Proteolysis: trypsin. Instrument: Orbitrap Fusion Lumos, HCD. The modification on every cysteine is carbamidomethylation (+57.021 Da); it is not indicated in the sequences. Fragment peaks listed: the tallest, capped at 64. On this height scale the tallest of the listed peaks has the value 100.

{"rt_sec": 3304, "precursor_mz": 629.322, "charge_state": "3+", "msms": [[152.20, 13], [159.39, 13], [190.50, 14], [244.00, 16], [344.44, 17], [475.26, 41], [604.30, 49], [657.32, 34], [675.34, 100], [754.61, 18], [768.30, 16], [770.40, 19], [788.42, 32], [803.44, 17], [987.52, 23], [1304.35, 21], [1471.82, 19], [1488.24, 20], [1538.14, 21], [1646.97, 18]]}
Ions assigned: [(475.26, "y4+"), (604.30, "y5+ +E"), (675.34, "y6+ +A"), (788.42, "y7+ +L"), (987.52, "y9+ +AQ"), (657.32, "b6+"), (770.40, "b7+ +L")]
Potential peptides:
* DEKVANLEAQLAEAQTR - good
Elemental formula: C78H132N24O30
Monoisotopic mass: 1884.9541 Da
Intensity explained: 57%
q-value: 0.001
Neutral mass: 1884.944 Da